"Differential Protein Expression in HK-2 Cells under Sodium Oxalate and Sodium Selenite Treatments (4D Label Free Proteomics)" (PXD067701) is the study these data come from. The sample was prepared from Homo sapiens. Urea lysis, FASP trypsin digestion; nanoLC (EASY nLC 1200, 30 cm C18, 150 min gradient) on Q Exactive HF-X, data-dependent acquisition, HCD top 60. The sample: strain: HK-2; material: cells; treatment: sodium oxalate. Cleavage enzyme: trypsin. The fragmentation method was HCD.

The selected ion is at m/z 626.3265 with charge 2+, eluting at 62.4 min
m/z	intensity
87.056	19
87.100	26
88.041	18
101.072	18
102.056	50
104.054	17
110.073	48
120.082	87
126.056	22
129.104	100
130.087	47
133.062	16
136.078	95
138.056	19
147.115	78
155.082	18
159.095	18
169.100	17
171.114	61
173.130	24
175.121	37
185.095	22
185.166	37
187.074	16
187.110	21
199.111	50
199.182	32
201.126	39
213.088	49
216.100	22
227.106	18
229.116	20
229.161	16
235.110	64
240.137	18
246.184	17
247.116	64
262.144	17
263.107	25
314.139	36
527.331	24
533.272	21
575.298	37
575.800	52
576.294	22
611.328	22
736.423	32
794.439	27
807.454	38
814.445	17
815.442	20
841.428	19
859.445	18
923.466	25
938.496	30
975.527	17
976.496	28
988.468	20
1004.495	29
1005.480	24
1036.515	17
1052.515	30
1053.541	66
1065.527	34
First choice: TPDMAFETIVK, probability 99%
Modifications: none
Molecular formula: C56H90N12O18S
Calculated monoisotopic mass: 1250.6217 Da
Matched intensity: 40%
Backbone bonds with an ion: 7 of 10
Protein: Dynamin-1 (DNM1, Q05193)
Protein positions: 404-414
Termini: one end was not made by the enzyme
Order taken from the database: F6-I9
Annotated peaks: Imm-D (88.041), Imm-E (102.056), Imm-M (104.054), Imm-F (120.082), y1-H2O (129.104), y1-NH3 (130.087), y1 (147.115), a2 (171.114), b2 (199.111), y2-NH3 (229.161), y2 (246.184), b3 (314.139), y10++ (575.800), y6 (736.423), y7 (807.454), y8 (938.496), b9-H2O (988.468), y9-NH3 (1036.515), y9 (1053.541)